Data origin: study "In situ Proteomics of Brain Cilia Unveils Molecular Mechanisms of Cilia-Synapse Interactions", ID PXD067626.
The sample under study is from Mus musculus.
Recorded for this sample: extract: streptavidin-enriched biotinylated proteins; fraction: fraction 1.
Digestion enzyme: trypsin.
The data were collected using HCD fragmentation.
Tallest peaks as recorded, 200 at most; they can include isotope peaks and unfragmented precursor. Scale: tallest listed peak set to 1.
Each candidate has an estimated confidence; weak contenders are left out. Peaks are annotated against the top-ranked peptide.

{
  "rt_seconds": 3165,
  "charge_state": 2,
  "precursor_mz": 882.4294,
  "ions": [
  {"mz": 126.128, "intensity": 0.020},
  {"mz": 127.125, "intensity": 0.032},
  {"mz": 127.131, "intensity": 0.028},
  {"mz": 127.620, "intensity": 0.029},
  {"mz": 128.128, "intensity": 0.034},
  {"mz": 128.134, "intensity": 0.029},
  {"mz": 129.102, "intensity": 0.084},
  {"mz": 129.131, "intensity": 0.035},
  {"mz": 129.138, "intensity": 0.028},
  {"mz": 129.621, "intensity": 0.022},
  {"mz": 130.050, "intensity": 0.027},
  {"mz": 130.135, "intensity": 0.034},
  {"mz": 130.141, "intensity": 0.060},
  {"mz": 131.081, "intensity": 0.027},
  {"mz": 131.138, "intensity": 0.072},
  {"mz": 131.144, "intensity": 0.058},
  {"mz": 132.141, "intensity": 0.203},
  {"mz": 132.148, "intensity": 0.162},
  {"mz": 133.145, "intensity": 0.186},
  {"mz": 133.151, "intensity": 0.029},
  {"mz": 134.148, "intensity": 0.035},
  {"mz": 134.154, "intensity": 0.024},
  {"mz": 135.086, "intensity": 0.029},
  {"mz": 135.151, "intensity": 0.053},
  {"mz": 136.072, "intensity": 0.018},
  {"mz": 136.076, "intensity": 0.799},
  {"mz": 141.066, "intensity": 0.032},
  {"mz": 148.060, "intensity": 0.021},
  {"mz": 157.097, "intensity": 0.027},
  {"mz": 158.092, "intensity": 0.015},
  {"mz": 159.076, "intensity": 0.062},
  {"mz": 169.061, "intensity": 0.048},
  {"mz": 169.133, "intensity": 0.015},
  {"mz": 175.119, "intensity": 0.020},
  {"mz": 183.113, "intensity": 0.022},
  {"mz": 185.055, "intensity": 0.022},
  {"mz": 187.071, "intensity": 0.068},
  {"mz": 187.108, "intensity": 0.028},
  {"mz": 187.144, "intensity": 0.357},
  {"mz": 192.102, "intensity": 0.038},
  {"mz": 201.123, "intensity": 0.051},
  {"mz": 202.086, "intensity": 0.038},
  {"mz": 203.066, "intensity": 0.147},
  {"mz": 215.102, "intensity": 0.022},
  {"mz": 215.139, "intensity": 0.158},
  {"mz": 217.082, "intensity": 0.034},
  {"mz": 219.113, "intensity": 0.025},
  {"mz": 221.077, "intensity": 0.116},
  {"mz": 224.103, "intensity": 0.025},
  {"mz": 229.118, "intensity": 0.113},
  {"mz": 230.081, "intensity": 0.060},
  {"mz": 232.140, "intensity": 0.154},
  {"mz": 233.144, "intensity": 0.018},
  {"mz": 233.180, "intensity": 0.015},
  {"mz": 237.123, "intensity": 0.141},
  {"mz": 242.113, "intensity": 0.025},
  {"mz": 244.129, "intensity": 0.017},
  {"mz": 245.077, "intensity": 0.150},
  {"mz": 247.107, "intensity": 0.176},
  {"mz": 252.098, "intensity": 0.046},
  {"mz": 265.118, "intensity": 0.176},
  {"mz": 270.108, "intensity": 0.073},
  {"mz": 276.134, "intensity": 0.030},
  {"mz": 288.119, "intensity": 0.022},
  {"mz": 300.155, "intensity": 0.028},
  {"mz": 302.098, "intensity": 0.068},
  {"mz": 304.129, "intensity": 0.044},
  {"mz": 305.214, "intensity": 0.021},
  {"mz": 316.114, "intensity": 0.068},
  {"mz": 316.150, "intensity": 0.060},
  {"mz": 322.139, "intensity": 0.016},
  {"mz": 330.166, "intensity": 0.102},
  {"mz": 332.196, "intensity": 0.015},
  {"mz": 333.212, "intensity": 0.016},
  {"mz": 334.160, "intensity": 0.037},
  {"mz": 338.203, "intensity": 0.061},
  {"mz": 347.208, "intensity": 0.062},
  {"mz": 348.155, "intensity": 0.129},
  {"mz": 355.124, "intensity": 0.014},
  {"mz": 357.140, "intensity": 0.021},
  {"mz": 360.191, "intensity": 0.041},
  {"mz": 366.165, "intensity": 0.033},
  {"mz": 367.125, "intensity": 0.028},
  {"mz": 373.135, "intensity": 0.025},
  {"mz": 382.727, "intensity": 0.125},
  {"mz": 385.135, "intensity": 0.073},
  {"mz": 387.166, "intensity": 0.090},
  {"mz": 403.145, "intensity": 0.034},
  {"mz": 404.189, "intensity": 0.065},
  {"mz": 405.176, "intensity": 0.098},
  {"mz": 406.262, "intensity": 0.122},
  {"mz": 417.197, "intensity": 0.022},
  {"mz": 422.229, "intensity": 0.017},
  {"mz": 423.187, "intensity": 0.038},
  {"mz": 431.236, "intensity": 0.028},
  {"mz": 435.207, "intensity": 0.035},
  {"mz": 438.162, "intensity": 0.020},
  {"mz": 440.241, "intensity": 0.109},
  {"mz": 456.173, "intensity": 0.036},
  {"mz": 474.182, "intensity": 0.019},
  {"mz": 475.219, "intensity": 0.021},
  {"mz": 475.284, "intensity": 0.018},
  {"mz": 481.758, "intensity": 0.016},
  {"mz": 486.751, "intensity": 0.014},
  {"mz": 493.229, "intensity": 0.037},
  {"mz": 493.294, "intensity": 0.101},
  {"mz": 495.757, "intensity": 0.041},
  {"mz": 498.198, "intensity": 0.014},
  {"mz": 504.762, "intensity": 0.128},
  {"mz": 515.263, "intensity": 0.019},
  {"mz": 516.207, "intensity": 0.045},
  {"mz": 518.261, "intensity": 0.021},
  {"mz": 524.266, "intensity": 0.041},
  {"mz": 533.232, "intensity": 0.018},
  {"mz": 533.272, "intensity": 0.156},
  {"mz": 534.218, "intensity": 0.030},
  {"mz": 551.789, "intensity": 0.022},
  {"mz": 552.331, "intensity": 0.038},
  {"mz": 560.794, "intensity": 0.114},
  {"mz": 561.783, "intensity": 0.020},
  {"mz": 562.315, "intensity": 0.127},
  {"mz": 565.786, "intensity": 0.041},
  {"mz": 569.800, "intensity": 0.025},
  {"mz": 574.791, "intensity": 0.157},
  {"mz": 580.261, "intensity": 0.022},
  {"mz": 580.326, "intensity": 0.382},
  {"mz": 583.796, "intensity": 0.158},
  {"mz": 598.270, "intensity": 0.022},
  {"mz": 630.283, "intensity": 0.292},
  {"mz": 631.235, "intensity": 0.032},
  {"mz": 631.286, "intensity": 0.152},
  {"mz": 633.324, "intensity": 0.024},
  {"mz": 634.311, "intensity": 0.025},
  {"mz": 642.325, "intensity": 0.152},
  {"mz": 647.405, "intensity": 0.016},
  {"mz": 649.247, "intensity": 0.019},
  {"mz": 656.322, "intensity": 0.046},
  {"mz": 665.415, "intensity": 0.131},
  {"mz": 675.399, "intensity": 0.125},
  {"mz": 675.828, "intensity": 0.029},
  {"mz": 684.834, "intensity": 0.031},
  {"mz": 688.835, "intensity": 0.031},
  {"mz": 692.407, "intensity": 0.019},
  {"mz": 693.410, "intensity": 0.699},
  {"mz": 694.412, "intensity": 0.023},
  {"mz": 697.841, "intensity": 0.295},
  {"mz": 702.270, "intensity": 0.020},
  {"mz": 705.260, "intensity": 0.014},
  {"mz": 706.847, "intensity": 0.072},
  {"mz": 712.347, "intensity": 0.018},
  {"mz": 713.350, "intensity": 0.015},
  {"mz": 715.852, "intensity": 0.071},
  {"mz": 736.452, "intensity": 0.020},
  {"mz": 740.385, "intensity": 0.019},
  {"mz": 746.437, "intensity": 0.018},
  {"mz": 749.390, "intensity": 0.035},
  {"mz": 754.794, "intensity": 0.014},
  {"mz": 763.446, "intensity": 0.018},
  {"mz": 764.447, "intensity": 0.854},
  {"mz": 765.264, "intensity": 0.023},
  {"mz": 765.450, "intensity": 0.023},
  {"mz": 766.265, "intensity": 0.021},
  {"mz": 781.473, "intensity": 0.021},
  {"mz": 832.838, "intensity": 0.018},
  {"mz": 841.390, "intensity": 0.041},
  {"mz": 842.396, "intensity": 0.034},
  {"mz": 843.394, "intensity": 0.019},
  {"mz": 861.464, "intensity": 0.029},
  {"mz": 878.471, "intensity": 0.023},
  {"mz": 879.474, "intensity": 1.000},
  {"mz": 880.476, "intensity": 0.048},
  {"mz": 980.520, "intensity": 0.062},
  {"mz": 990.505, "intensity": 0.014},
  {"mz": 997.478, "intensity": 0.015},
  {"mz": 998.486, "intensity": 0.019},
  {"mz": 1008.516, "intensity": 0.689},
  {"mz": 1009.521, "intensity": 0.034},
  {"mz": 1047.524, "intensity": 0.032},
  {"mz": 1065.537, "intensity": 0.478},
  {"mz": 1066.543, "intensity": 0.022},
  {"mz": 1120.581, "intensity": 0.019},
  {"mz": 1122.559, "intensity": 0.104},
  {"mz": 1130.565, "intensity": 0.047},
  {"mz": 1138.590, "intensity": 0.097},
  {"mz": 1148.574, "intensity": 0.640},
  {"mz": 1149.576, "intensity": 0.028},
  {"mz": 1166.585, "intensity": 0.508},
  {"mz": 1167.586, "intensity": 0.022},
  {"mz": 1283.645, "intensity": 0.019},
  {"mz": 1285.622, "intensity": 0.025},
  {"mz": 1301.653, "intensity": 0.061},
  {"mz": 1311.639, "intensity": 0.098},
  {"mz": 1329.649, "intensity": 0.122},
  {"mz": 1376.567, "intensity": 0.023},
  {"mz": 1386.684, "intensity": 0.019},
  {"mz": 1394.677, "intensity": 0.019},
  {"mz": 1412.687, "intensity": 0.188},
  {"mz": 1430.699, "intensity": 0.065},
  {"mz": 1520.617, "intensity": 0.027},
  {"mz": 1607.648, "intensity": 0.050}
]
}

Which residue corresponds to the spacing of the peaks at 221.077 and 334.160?
Peak-to-peak difference 113.083; matches leucine or isoleucine (L/I), residue mass 113.084.

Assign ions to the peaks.
tag reporter: 126.128
tag reporter: 127.125
tag reporter: 127.131
tag reporter: 128.128
tag reporter: 128.134
tag reporter: 129.131
tag reporter: 129.138
tag reporter: 130.135
tag reporter: 130.141
GT-CO internal: 131.081
tag reporter: 131.138
tag reporter: 131.144
tag reporter: 132.141
tag reporter: 132.148
tag reporter: 133.145
tag reporter: 133.151
tag reporter: 134.148
tag reporter: 134.154
tag reporter: 135.151
Imm-Y: 136.076
GT-H2O internal: 141.066
GT internal: 159.076
SI-H2O internal: 183.113
AD internal: 187.071
TL-CO internal: 187.144
SI internal: 201.123
y2-H2O: 203.066
TL internal: 215.139
DE-CO internal: 217.082
y2: 221.077
LD internal: 229.118
TY-CO internal: 237.123
DE internal: 245.077
TY-H2O internal: 247.107
TY internal: 265.118
EGT-H2O internal: 270.108
EGT internal: 288.119
IAD internal: 300.155
DEG internal: 302.098
GTY-H2O internal: 304.129
cleaved tag: 305.214
ADE internal: 316.114
y3-H2O: 316.150
GTY internal: 322.139
TLD internal: 330.166
y3: 334.160
TYT-H2O internal: 348.155
TYT internal: 366.165
ADEG internal: 373.135
DEGT internal: 403.145
b1: 406.262
y4-H2O: 417.197
GTYT internal: 423.187
y4: 435.207
b2-H2O: 475.284
YTLD internal: 493.229
b2: 493.294
a3: 552.331
b3-H2O: 562.315
y5-H2O: 580.261
b3: 580.326
y5: 598.270
a4: 665.415
b4-H2O: 675.399
b4: 693.410
b4 isotope: 694.412
a5: 736.452
b5-H2O: 746.437
b5: 764.447
b5 isotope: 765.450
b6-H2O: 861.464
b6: 879.474
b6 isotope: 880.476
a7: 980.520
b7-H2O: 990.505
b7: 1008.516
b7 isotope: 1009.521
b8-H2O: 1047.524
b8: 1065.537
b8 isotope: 1066.543
a9: 1138.590
b9-H2O: 1148.574
b9-H2O isotope: 1149.576
b9: 1166.585
b9 isotope: 1167.586
a10: 1301.653
b10-H2O: 1311.639
b10: 1329.649
b11-H2O: 1412.687
b11: 1430.699

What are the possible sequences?
[TMTpro]-TSSIADEGTYTLDS
Estimated probability: 99%